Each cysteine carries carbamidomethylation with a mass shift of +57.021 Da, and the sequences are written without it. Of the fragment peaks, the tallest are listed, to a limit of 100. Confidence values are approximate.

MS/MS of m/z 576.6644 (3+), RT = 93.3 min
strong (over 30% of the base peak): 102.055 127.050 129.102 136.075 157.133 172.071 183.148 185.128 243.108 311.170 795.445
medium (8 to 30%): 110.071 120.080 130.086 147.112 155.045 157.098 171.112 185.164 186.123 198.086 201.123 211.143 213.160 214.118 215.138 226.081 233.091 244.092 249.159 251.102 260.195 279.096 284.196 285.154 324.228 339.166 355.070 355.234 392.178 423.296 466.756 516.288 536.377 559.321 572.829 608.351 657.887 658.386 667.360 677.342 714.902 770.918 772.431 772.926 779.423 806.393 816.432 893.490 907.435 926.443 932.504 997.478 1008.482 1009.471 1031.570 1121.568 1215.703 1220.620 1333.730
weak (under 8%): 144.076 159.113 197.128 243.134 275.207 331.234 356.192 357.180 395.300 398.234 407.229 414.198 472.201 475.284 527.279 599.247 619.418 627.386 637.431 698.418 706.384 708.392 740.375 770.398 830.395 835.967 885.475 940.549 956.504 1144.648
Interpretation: AIPILVLTTESDAEKK, secure
Elemental formula: C77H134N18O26
Precursor mass error: -0.2 ppm
Share of listed intensity explained: 30%
Fragment ions:
102.055: E immonium
129.102: y1-H2O
130.086: y1-NH3
147.112: y1
157.133: a2
185.128: b2
275.207: y2
324.228: int IPI
423.296: int PILV
475.284: y4
536.377: int PILVL
637.431: int PILVLT
667.360: y12++
677.342: y6
714.902: y13-H2O++
772.431: y14++
772.926: y14++ 13C
806.393: y7
907.435: y8
1008.482: y9
1121.568: y10
1333.730: y12
Another precursor seems to contribute: GNALYDIENVAIVHHVNNALK, 4+, precursor 576.81. Ions: b2 172.071, b3 243.108, y2 260.195, y3 331.234, b4 356.192, y5 559.321, y6 658.386, y7 795.445, y8 932.504, y9 1031.570

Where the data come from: Digestion was done with trypsin. MS instrument: Orbitrap Exploris 480 | fragmentation: HCD.